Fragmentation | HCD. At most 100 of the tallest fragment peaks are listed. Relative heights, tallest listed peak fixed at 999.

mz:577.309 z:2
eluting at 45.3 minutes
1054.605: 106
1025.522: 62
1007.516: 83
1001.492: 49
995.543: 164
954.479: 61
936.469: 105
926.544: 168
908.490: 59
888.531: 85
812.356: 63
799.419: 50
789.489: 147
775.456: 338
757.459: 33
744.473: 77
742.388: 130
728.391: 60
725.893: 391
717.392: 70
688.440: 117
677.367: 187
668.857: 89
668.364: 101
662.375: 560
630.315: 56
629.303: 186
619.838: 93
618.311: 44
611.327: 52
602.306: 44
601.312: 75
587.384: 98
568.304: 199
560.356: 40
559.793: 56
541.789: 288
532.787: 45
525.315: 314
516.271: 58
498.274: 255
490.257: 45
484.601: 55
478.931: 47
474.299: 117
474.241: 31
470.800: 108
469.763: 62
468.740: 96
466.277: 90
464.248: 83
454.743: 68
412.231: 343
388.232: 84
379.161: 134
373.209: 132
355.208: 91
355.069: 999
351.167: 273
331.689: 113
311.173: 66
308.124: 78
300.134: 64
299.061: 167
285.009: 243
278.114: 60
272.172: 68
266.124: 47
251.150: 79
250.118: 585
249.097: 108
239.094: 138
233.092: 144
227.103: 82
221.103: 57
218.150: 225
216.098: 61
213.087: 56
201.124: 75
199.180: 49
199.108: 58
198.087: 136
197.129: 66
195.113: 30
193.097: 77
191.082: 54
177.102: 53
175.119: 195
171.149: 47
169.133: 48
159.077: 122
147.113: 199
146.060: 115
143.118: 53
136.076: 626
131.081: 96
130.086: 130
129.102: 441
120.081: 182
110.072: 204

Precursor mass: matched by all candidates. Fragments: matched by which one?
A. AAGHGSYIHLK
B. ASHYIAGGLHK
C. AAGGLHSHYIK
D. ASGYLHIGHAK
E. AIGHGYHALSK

Answer: D
b and y ions that find a matching peak: 3 for A, 6 for B, 3 for C, 21 for D and 3 for E.

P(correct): 99%
Assigned peaks: imm(H) = 110.072, y1-H2O = 129.102, y1-NH3 = 130.086, a2 = 131.081, imm(Y) = 136.076, y1 = 147.113, b2 = 159.077, b3-H2O = 198.087, y2-NH3 = 201.124, b3 = 216.098, y2 = 218.150, LH internal = 251.150, GHA internal = 266.124, SGY internal = 308.124, y6²⁺ = 331.689, a4 = 351.167, y3 = 355.208, b4 = 379.161, y7²⁺ = 388.232, y4 = 412.231, b9²⁺ = 468.740, y8²⁺ = 469.763, y9²⁺ = 498.274, y5 = 525.315, y10-H2O²⁺ = 532.787, y10²⁺ = 541.789, parent-H2O²⁺ = 568.304, a6 = 601.312, b6 = 629.303, y6 = 662.375, b7 = 742.388, y7 = 775.456, b9 = 936.469, y9 = 995.543, b10 = 1007.516